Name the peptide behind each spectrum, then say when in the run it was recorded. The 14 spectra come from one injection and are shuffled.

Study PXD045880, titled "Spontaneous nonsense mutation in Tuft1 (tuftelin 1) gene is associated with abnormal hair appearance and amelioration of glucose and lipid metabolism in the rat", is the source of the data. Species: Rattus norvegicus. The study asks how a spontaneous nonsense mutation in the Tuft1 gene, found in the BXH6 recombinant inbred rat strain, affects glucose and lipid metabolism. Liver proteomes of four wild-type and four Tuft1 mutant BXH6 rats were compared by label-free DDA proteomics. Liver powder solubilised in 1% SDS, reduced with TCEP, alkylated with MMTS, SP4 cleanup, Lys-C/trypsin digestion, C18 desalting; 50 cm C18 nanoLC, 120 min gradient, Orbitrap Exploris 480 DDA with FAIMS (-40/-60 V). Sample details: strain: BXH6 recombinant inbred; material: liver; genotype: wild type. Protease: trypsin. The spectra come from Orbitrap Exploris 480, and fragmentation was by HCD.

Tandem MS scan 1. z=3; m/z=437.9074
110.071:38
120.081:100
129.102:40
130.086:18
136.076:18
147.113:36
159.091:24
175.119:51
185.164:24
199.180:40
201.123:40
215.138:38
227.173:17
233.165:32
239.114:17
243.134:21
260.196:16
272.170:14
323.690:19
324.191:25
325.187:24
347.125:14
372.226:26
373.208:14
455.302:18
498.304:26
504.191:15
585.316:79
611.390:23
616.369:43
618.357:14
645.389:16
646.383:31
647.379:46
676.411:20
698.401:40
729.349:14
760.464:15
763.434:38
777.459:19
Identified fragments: [(110.071, "imm. H"), (129.102, "y1-H2O"), (130.086, "y1-NH3"), (147.113, "y1"), (159.091, "imm. W"), (215.138, "a2"), (243.134, "b2"), (260.196, "y2"), (498.304, "y4"), (611.390, "y5")]
Interpretation: LEASNWLTHIK
Confidence in the match: firm
Also possible: nothing close
RT: 64.0 min

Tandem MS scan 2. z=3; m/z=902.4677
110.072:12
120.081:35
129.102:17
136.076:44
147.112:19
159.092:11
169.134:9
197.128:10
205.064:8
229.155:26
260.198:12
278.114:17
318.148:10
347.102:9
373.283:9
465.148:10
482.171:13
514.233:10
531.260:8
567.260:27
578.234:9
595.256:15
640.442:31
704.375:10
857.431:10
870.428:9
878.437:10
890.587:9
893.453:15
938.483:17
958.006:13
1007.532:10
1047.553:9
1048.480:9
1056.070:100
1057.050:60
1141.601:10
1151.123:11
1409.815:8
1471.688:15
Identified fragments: [(110.072, "imm. H"), (120.081, "imm. F"), (129.102, "y1-H2O"), (136.076, "imm. Y"), (147.112, "y1"), (169.134, "internal PV-CO"), (197.128, "internal PV"), (205.064, "internal M[Oxidation]G"), (260.198, "y2"), (278.114, "b2"), (318.148, "internal M[Oxidation]GL"), (373.283, "y3"), (465.148, "b4-NH3"), (482.171, "b4"), (531.260, "b5-CH4SO"), (567.260, "a5"), (578.234, "b5-NH3"), (595.256, "b5"), (640.442, "y6"), (890.587, "y8"), (958.006, "y16++"), (1007.532, "y17++"), (1047.553, "y18-NH3++"), (1056.070, "y18++"), (1409.815, "y12")]
Interpretation: YNM[Oxidation]GLPVDFDQYNELHLPAVILK
Confidence in the match: firm
Also possible: nothing close
RT: 115.2 min

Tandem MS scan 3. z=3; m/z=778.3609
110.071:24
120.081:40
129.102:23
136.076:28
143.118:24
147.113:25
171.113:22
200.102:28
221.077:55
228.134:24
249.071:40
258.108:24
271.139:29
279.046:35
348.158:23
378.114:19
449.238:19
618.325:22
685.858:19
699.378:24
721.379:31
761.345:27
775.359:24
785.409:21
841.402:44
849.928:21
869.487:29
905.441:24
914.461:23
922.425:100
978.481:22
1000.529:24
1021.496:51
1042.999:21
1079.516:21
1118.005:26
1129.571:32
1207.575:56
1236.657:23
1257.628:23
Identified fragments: [(110.071, "imm. H"), (129.102, "y1-H2O"), (143.118, "internal GL-CO"), (147.113, "y1"), (171.113, "internal GL"), (200.102, "internal QA"), (221.077, "a2"), (249.071, "b2"), (258.108, "internal EQ"), (279.046, "internal C[Methylthio]E"), (378.114, "b3"), (449.238, "y4"), (685.858, "y12++"), (699.378, "y6"), (721.379, "y13++"), (785.409, "y14++"), (849.928, "y15++"), (869.487, "y8"), (905.441, "y16-NH3++"), (978.481, "y17++"), (1000.529, "y9"), (1042.999, "y18++"), (1129.571, "y10"), (1257.628, "y11")]
Interpretation: VC[Methylthio]EEQEQALQEMGLHLSQSK
Confidence in the match: firm
Also possible: nothing close
RT: 93.5 min

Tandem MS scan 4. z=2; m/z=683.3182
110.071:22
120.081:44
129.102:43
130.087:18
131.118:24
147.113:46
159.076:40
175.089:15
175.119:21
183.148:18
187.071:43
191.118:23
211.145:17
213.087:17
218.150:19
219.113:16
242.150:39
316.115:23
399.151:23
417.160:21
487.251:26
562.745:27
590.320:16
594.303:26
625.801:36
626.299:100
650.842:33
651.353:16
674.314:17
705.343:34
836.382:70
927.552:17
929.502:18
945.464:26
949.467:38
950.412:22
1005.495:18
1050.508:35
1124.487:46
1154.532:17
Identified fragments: [(129.102, "y1-H2O"), (130.087, "y1-NH3"), (147.113, "y1"), (159.076, "a2"), (187.071, "b2"), (316.115, "b3"), (399.151, "b4-H2O"), (417.160, "b4"), (590.320, "y5"), (625.801, "y11++"), (674.314, "precursor-H2O++"), (705.343, "y6"), (836.382, "y7"), (949.467, "y8"), (1050.508, "y9")]
Interpretation: DAETLMDENSLK
Confidence in the match: firm
Also possible: nothing close
RT: 62.2 min

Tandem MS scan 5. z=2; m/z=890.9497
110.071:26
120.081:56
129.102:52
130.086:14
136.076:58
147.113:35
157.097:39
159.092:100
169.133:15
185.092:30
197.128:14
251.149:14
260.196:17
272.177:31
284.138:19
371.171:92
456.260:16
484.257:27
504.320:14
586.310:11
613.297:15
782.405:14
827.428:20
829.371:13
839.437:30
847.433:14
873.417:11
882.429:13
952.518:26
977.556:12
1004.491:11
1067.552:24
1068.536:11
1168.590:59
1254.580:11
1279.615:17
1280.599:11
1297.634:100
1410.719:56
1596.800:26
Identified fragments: [(129.102, "y1-H2O"), (130.086, "y1-NH3"), (136.076, "imm. Y"), (147.113, "y1"), (157.097, "a2"), (159.092, "imm. W"), (185.092, "b2"), (260.196, "y2"), (284.138, "internal PW"), (371.171, "b3"), (456.260, "a4"), (484.257, "b4"), (504.320, "y4"), (613.297, "b5"), (782.405, "y6"), (829.371, "b7"), (839.437, "y7"), (847.433, "y14++"), (882.429, "precursor-NH3++"), (952.518, "y8"), (1067.552, "y9"), (1168.590, "y10"), (1279.615, "y11-H2O"), (1280.599, "y11-NH3"), (1297.634, "y11"), (1410.719, "y12"), (1596.800, "y13")]
Interpretation: SPWIETDLGYDMLIK
Confidence in the match: firm
Also possible: nothing close
RT: 116.8 min

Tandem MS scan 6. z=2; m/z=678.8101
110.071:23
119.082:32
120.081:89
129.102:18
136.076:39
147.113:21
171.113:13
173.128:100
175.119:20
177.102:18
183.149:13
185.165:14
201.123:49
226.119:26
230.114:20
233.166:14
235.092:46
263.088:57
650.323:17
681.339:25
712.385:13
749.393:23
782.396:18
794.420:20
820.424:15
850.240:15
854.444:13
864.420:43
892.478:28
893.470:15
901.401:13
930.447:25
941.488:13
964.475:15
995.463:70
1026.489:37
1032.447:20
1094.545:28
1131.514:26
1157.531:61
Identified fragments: [(120.081, "imm. F"), (175.119, "y1"), (235.092, "a2"), (263.088, "b2"), (650.323, "y5"), (749.393, "y6"), (864.420, "y7"), (995.463, "y8")]
Interpretation: C[Methylthio]LVMDVQAFER
Confidence in the match: firm
Also possible: nothing close
RT: 95.4 min

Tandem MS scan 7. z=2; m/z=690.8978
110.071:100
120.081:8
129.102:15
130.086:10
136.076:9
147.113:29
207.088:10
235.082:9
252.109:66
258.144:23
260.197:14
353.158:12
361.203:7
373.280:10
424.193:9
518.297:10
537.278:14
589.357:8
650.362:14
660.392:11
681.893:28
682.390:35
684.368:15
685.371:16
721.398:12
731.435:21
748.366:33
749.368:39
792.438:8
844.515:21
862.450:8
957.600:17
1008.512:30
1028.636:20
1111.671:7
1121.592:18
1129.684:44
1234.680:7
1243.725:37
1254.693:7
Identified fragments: [(110.071, "imm. H"), (129.102, "y1-H2O"), (130.086, "y1-NH3"), (147.113, "y1"), (235.082, "b2-NH3"), (252.109, "b2"), (260.197, "y2"), (353.158, "b3"), (361.203, "b7++"), (373.280, "y3"), (424.193, "b4"), (537.278, "b5"), (589.357, "y5"), (650.362, "b6"), (660.392, "y6"), (681.893, "precursor-H2O++"), (682.390, "precursor-H2O++ iso1"), (721.398, "b7"), (731.435, "y7"), (792.438, "b8"), (844.515, "y8"), (957.600, "y9"), (1008.512, "b10"), (1028.636, "y10"), (1111.671, "y11-H2O"), (1121.592, "b11"), (1129.684, "y11"), (1234.680, "b12"), (1243.725, "y12")]
Interpretation: HNTALLAATDLLK
Confidence in the match: firm
Also possible: nothing close
RT: 73.4 min

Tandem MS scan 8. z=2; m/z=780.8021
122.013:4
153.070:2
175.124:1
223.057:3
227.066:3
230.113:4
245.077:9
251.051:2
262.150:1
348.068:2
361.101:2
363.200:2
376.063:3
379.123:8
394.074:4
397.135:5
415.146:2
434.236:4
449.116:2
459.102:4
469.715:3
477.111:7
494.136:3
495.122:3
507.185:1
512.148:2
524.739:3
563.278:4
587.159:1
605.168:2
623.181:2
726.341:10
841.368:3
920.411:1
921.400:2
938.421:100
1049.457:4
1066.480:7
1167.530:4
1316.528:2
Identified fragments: [(223.057, "internal C[Methylthio]T-CO"), (227.066, "b2-H2O"), (230.113, "internal TQ"), (245.077, "b2"), (251.051, "internal C[Methylthio]T"), (262.150, "y2"), (363.200, "y3"), (376.063, "b3-H2O"), (394.074, "b3"), (434.236, "y4"), (469.715, "y8++"), (477.111, "b4-H2O"), (494.136, "internal DC[Methylthio]TQ"), (495.122, "b4"), (524.739, "y9-H2O++"), (563.278, "y5"), (605.168, "b5-H2O"), (623.181, "b5"), (726.341, "y6"), (841.368, "y7"), (920.411, "y8-H2O"), (921.400, "y8-NH3"), (938.421, "y8"), (1049.457, "y9-NH3"), (1066.480, "y9"), (1167.530, "y10"), (1316.528, "y11")]
Interpretation: EDC[Methylthio]TQPDYEATSR
Confidence in the match: firm
Also possible: nothing close
RT: 42.2 min

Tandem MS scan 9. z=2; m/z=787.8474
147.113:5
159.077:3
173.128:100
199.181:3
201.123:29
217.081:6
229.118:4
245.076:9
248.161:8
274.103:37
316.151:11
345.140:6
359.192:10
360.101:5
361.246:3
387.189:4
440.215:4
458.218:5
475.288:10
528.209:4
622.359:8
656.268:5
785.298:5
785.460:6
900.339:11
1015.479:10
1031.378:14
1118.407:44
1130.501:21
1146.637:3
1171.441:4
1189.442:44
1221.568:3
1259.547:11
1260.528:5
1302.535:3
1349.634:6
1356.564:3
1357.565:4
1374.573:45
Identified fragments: [(147.113, "y1"), (173.128, "a2"), (201.123, "b2"), (217.081, "internal DE-CO"), (229.118, "internal ID"), (245.076, "internal DE"), (248.161, "y2"), (316.151, "b3"), (361.246, "y3"), (475.288, "y4"), (622.359, "y5"), (1015.479, "y8"), (1130.501, "y9"), (1259.547, "y10"), (1356.564, "y11-H2O"), (1357.565, "y11-H2O iso1"), (1374.573, "y11")]
Interpretation: SIDEDDDYFNLTK
Confidence in the match: firm
Also possible: nothing close
Looks chimeric with: TGDIASMDEQGFC[Methylthio]R (2+), giving b2 159.077, b3 274.103, b4 387.189, y4 528.209, y5 656.268, y7 900.339, y8 1031.378, y9 1118.407, y10 1189.442, y11 1302.535
RT: 77.8 min

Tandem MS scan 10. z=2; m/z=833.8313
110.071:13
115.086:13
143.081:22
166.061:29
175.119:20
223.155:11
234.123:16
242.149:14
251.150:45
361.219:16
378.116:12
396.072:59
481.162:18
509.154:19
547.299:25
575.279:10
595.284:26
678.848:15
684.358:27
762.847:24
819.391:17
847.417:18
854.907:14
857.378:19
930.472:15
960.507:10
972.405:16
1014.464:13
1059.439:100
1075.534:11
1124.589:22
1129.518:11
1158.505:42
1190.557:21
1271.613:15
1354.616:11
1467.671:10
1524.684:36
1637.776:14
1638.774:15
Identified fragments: [(175.119, "y1"), (378.116, "internal C[Methylthio]DL"), (396.072, "b3"), (481.162, "a4"), (509.154, "b4"), (595.284, "y5"), (857.378, "y7"), (972.405, "y8"), (1059.439, "y9"), (1158.505, "y10")]
Interpretation: MC[Methylthio]DLVSDFDGFSER
Confidence in the match: firm
Also possible: nothing close
Looks chimeric with: AAVGTAC[Methylthio]GLALGNYDDLYHWSVR (3+), giving b2 143.081, b3 242.149, y3 361.219, y4 547.299, y5 684.358, y6 847.417, y7 960.507, y8 1075.534, y9 1190.557, y11 1467.671, y12 1524.684, y13 1637.776
RT: 111.4 min

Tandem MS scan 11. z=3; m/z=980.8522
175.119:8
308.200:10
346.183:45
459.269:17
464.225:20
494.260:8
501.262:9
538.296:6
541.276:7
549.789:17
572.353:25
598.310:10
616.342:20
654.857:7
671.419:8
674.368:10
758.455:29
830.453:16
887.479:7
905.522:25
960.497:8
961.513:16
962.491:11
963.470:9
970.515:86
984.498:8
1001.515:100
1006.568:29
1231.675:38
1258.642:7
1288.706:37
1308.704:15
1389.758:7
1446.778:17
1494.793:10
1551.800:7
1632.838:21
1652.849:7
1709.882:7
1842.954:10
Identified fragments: [(175.119, "y1"), (308.200, "internal PPI"), (346.183, "y3"), (459.269, "y4"), (464.225, "b5"), (494.260, "internal PPIGE"), (501.262, "b11++"), (538.296, "internal PIGVGN"), (541.276, "b12-NH3++"), (549.789, "b12++"), (572.353, "y5"), (598.310, "b13++"), (616.342, "y11++"), (654.857, "b14++"), (671.419, "y6"), (674.368, "b7"), (758.455, "y7"), (830.453, "b9"), (887.479, "b10"), (905.522, "y8"), (961.513, "y19-H2O++"), (970.515, "y19++"), (984.498, "b11-NH3"), (1001.515, "b11"), (1006.568, "y9"), (1231.675, "y11"), (1288.706, "y12"), (1308.704, "b14"), (1389.758, "y13"), (1446.778, "y14"), (1494.793, "b16"), (1551.800, "b17"), (1632.838, "y16"), (1652.849, "b18"), (1709.882, "b19"), (1842.954, "y18")]
Interpretation: GPTAHPIGVGNPPIGEGTGPQTFSVLIGNR
Confidence in the match: firm
Also possible: nothing close
RT: 93.0 min

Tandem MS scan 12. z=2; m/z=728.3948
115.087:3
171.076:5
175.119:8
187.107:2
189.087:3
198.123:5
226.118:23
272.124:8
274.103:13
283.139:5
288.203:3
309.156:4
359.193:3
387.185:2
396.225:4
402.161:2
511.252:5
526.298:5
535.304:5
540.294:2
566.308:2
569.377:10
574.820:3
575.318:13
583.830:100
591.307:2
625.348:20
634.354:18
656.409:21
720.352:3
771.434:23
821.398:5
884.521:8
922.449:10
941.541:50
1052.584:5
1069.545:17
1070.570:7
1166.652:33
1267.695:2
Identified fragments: [(171.076, "b2-H2O"), (175.119, "y1"), (189.087, "b2"), (198.123, "internal PQ-CO"), (226.118, "internal PQ"), (272.124, "b3-H2O"), (283.139, "internal PQG"), (288.203, "y2"), (359.193, "a4"), (387.185, "b4"), (396.225, "internal PQGL"), (511.252, "internal PQGLD"), (526.298, "y10-H2O++"), (535.304, "y10++"), (569.377, "y5"), (574.820, "y11-H2O++"), (575.318, "y11-NH3++"), (583.830, "y11++"), (625.348, "y12-H2O++"), (634.354, "y12++"), (656.409, "y6"), (771.434, "y7"), (884.521, "y8"), (941.541, "y9"), (1166.652, "y11"), (1267.695, "y12")]
Interpretation: TSTPQGLDSPALLR
Confidence in the match: firm
Also possible: nothing close
RT: 65.8 min

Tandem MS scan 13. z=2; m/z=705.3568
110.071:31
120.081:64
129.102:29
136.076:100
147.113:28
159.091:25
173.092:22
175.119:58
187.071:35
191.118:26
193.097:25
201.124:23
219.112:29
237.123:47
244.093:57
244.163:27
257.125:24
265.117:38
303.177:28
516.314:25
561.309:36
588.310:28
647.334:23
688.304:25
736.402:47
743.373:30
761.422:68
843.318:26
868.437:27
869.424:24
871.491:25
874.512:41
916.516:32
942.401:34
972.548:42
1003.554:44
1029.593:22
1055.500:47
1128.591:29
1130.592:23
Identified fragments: [(129.102, "y1-H2O"), (136.076, "imm. Y"), (147.113, "y1"), (187.071, "b2"), (244.093, "b3"), (244.163, "y2"), (561.309, "y5"), (761.422, "y7"), (874.512, "y8"), (1003.554, "y9")]
Interpretation: DAGYEISLGLM[Oxidation]PK
Confidence in the match: firm
Also possible: nothing close
RT: 84.7 min

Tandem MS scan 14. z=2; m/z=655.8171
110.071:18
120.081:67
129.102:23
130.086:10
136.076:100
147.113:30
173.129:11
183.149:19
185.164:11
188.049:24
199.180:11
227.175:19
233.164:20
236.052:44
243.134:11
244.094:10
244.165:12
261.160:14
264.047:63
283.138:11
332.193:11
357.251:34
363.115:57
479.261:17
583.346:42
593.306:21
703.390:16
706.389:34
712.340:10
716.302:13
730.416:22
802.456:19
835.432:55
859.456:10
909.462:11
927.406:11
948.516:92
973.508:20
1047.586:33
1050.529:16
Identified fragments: [(120.081, "imm. F"), (129.102, "y1-H2O"), (130.086, "y1-NH3"), (147.113, "y1"), (236.052, "a2"), (243.134, "internal IE"), (264.047, "b2"), (332.193, "y3"), (363.115, "b3"), (479.261, "y4"), (593.306, "y5"), (706.389, "y6"), (835.432, "y7"), (948.516, "y8"), (1047.586, "y9")]
Interpretation: NC[Methylthio]VIELNFGQK
Confidence in the match: firm
Also possible: nothing close
RT: 91.1 min